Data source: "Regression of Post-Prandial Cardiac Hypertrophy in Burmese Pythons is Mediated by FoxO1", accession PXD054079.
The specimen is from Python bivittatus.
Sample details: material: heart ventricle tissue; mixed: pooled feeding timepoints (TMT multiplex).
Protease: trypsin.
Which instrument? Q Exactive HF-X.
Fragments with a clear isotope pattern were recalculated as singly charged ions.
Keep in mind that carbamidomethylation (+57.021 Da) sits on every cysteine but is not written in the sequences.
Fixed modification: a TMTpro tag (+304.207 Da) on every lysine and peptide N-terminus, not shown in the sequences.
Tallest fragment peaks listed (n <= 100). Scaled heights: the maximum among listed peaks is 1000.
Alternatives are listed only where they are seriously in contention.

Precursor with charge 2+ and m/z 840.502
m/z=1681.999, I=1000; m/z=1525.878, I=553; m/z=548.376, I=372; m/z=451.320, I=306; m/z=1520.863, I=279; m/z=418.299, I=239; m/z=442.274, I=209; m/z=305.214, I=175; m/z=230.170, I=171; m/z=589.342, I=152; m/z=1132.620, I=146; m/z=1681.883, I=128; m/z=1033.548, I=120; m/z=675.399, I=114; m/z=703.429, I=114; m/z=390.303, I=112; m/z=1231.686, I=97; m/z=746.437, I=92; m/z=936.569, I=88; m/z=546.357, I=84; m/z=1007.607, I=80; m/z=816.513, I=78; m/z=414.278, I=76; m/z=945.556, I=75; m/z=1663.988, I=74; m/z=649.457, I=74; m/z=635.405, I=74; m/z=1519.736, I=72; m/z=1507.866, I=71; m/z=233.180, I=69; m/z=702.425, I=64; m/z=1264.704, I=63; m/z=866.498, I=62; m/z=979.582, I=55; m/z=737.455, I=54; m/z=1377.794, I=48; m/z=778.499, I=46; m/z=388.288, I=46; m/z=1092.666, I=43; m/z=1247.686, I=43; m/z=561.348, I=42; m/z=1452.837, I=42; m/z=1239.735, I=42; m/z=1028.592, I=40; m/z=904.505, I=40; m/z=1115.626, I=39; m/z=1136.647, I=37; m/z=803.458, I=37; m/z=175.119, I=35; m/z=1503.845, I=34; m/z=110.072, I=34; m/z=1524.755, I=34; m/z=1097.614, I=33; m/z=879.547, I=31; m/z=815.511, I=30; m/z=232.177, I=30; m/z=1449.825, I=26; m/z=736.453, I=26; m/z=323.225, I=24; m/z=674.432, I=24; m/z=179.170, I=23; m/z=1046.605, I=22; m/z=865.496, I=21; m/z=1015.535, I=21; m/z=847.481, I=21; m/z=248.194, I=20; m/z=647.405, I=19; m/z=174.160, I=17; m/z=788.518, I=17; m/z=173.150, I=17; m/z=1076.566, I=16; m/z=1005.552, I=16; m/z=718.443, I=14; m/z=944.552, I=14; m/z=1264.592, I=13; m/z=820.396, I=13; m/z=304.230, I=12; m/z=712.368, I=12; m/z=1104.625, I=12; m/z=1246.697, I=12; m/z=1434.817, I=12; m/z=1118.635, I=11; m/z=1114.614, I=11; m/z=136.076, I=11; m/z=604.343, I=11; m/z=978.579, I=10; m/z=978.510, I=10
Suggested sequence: HFLIETSPK [99%]
Mods: only the fixed ones; Monoisotopic mass: 1678.9903 Da; Matched intensity: 24%; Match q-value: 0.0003; Order not fixed by the main ion series: none
Annotated peaks: y1+ = 451.320, y2+ = 548.376, y3+ = 635.405, y4+ = 736.453, y5+ = 865.496, y6+ = 978.579, b1+ = 442.274, b2+ = 589.342, b3+ = 702.425, b4+ = 815.511, b5+ = 944.552, y4-H2O+ = 718.443, y5-H2O+ = 847.481, b7-H2O+ = 1114.614, a1+ = 414.278, a2+ = 561.348, a3+ = 674.432, H immonium = 110.072, whole tag = 305.214